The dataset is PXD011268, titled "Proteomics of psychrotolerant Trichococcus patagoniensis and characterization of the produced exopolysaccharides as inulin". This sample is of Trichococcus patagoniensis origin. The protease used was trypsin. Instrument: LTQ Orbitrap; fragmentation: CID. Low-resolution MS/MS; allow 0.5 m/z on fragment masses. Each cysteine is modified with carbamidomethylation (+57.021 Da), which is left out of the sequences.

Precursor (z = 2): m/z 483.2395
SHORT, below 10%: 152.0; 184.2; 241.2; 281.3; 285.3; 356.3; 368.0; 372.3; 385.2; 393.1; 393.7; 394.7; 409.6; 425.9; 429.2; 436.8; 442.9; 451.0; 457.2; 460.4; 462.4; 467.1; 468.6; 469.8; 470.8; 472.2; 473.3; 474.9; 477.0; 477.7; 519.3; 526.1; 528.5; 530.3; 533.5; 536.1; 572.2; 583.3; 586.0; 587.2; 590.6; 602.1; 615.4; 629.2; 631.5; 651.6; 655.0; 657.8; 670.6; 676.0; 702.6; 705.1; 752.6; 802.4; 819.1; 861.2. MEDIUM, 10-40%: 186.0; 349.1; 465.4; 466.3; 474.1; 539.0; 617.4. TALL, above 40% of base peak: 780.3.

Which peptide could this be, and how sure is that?
NAYENQVK
Estimated confidence: high
Next best: none in contention

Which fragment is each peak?
b2 = 186.0, b3 = 349.1, parent-H2O++ = 474.1, y5 = 617.4, y6 = 780.3, b7-NH3 = 802.4

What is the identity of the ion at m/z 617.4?
The ion observed at m/z 617.4 is y5. It represents the last 5 residues (ENQVK), charge 1+.

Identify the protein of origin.
GDP-L-fucose synthase (fcl, A0A2T5IQ35), residues 94 to 101.